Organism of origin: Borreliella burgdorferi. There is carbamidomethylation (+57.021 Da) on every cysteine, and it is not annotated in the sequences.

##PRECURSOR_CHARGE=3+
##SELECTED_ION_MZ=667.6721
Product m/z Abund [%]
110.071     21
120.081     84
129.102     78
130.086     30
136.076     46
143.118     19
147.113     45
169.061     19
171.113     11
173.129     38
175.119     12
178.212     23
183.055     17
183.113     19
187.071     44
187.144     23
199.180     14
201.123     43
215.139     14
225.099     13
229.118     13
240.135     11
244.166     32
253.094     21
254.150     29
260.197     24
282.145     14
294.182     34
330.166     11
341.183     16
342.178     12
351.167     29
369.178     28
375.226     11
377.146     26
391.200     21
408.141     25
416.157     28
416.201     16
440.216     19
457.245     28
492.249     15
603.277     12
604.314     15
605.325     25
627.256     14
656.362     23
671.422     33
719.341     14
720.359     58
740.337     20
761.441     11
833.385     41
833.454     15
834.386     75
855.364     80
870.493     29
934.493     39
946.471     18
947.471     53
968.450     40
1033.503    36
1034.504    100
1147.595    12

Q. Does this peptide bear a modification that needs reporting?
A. Yes, the following: deamidation on N1 and oxidation on M15.

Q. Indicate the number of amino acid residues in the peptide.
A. It contains 17 residues.

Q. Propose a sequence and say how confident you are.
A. N(deam)HYPNIDIVTLDITM(ox)PK, 99%

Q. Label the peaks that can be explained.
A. imm(H) at 110.071, y1-H2O at 129.102, y1-NH3 at 130.086, imm(Y) at 136.076, y1 at 147.113, a2 at 225.099, y2 at 244.166, b2 at 253.094, internal TLD at 330.166, y3 at 391.200, b3 at 416.157, internal PNID at 440.216, y4 at 492.249, b5 at 627.256, y6-CH4SO at 656.362, y6 at 720.359, b6 at 740.337, b7 at 855.364, y8-CH4SO at 870.493, y8 at 934.493, b8 at 968.450

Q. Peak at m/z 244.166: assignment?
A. m/z 244.166, ion y2, the last 2 residues (PK), charge 1+.

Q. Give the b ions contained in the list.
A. b2, b3, b5, b6, b7 and b8.

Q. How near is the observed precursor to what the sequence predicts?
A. Calculation gives m/z 667.6714, hence an error of +1.0 ppm.